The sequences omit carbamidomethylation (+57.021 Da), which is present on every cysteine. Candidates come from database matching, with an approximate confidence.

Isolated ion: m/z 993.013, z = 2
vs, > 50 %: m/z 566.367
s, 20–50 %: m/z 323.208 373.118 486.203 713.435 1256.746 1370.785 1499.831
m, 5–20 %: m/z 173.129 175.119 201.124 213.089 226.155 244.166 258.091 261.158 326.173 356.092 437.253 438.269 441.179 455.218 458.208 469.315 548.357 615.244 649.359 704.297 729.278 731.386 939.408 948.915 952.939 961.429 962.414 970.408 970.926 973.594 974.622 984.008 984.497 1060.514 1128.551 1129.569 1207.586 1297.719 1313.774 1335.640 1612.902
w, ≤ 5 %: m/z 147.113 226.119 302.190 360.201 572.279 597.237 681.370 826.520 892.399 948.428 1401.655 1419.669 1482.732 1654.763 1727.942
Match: CPDLEGGPSVFIFPPKPK
Estimated confidence: near certain, 99%
Mods: only the fixed ones
Chemical formula: C93H141N21O25S
Calculated monoisotopic mass: 1984.0128 Da
Bonds covered: 13 of 17
Observed mass: 1984.011 Da
Stretches of unproven order: C1-P2, P8-V10, P15-K16
Fragment ions: y1 (147.113), int PD (213.089), y2-H2O (226.155), y2 (244.166), b2 (258.091), int FI (261.158), int PPK (323.208), int PDL (326.173), b3 (373.118), int PDLE (455.218), a4 (458.208), y4 (469.315), b4 (486.203), y5 (566.367), b5-H2O (597.237), b5 (615.244), y6 (713.435), y7 (826.520), y8 (973.594), precursor-H2O²⁺ (984.008), precursor-NH3²⁺ (984.497), y11 (1256.746), y12 (1313.774), y13 (1370.785), b13-H2O (1401.655), b13 (1419.669), y14 (1499.831), y15 (1612.902), y16 (1727.942)

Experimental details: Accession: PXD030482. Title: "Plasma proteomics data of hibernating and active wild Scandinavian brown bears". The sample analysed here came from Ursus arctos arctos. Sample conditions: material: blood plasma (EDTA); extract: 50K MWCO filter permeate. Digestion protease: trypsin. Instrument: Q Exactive HF (fragmentation by HCD).